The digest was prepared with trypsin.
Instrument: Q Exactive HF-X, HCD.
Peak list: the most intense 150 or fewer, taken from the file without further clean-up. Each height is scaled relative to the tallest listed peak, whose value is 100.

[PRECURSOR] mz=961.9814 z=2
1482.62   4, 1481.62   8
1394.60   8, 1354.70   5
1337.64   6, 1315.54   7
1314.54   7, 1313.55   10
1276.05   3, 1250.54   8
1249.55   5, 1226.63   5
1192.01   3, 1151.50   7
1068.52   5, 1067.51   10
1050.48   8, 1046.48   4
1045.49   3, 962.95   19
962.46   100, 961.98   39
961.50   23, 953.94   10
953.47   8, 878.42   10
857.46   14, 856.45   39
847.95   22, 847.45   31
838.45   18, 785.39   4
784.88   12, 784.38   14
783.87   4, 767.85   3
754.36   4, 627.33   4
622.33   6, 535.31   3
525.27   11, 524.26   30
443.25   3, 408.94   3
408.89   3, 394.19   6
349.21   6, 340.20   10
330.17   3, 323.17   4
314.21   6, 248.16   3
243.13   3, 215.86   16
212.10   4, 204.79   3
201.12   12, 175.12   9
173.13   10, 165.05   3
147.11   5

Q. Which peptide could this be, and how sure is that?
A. NDPNKQEQIPHSSVTTK (0.99)

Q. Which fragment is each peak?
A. 147.11 (y1+), 248.16 (y2+), 340.20 (int PNK), 349.21 (y3+), 535.31 (y5+), 622.33 (y6+), 838.45 (y8-H2O+), 847.45 (y15++), 847.95 (y15++ isotope), 856.45 (y8+), 857.46 (y8+ isotope), 953.47 (precursor-NH3++), 961.98 (precursor++), 1050.48 (b9-NH3+), 1067.51 (b9+), 1068.52 (b9+ isotope), 1226.63 (y11+), 1354.70 (y12+)
Probably co-isolated: TVLESGGETGDGDNDTTKK (2+), giving 201.12 (b2+), 314.21 (b3+), 443.25 (b4+), 878.42 (y8+), 1394.60 (y14+), 1481.62 (y15+)